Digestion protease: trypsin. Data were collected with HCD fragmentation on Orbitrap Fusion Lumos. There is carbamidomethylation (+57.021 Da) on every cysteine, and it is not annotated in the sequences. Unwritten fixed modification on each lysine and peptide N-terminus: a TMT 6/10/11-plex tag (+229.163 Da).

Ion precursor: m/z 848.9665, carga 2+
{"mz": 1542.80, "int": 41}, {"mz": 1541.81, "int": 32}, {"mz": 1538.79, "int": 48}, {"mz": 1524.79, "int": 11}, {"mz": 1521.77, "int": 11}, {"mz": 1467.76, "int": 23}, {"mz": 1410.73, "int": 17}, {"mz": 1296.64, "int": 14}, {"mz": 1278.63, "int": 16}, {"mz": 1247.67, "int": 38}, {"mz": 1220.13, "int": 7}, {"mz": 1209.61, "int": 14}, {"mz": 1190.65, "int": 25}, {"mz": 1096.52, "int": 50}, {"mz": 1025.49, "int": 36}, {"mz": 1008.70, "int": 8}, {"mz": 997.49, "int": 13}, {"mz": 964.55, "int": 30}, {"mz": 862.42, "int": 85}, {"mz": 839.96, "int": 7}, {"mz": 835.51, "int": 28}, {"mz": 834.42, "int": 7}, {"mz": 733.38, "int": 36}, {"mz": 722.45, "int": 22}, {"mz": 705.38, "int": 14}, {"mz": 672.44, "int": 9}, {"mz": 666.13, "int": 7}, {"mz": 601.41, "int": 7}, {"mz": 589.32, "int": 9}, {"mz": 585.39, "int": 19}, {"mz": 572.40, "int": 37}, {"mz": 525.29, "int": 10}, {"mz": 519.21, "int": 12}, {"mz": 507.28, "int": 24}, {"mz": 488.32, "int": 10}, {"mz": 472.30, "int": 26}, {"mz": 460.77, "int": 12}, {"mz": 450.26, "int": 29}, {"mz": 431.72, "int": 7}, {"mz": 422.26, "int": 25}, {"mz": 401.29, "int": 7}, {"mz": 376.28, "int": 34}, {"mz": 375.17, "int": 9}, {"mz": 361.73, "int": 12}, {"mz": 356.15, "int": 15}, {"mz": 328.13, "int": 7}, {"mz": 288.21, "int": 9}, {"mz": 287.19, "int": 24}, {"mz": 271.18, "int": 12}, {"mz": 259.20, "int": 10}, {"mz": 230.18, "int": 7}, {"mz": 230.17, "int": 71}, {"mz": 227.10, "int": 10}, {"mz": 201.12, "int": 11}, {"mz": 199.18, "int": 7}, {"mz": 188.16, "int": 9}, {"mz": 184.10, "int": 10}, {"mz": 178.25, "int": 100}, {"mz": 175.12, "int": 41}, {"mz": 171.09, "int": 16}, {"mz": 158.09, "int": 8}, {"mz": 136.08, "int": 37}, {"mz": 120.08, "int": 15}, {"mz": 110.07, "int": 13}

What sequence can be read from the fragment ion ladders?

The precursor ion at m/z 848.9665 carries charge 2+, so its neutral mass is 1695.918 Da.

With water plus a proton (19.018) as the starting point, the y ladder from the C-terminus reads:
y1 175.12: +156.10 = R
y2 288.21: +113.09 = L/I
y3 401.29: +113.08 = L/I
y4 488.32: +87.03 = S
y5 601.41: +113.09 = L/I
y6 672.44: +71.03 = A
y7 835.51: +163.07 = Y
y8 964.55: +129.04 = E
y10 1190.65: +226.10 = a gap, perhaps E + P
y11 1247.67: +57.02 = G
y12 1410.73: +163.06 = Y
Difference between MH+ and the last y ion: 286.20 = G with the terminal +229.16

b ladder, read from the N-terminal end, beginning with a proton (1.007):
b1 287.19: +286.18 = G with the terminal +229.16
b2 450.26: +163.07 = Y
b3 507.28: +57.02 = G
b5 733.38: +226.10 = a gap, perhaps E + P
b6 862.42: +129.04 = E
b7 1025.49: +163.07 = Y
b8 1096.52: +71.03 = A
b9 1209.61: +113.09 = L/I
b10 1296.64: +87.03 = S
The whole peptide (MH+ - H2O) lies 382.28 above the last b ion, matching an open gap

These singly charged ions give only part of the sequence: GYG<226.10>EYALSLLR. Read L as L or I.

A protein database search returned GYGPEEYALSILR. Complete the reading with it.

226.10 Da is PE, whose residues add up to 226.095.
Its calculated mass is 1695.903 Da, and the precursor gives 1695.918.

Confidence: 99%
Ion assignments: {"136.08": "Y immonium", "158.09": "y(1)-NH3", "175.12": "y(1)", "201.12": "LS internal", "227.10": "PE internal", "230.17": "intact tag", "259.20": "a(1)", "271.18": "y(2)-NH3", "287.19": "b(1)", "288.21": "y(2)", "356.15": "PEE internal", "401.29": "y(3)", "422.26": "a(2)", "450.26": "b(2)", "488.32": "y(4)", "507.28": "b(3)", "519.21": "PEEY internal", "601.41": "y(5)", "672.44": "y(6)", "705.38": "a(5)", "733.38": "b(5)", "834.42": "a(6)", "835.51": "y(7)", "839.96": "precursor-H2O^2+", "862.42": "b(6)", "964.55": "y(8)", "997.49": "a(7)", "1025.49": "b(7)", "1096.52": "b(8)", "1190.65": "y(10)", "1209.61": "b(9)", "1247.67": "y(11)", "1278.63": "b(10)-H2O", "1296.64": "b(10)", "1410.73": "y(12)"}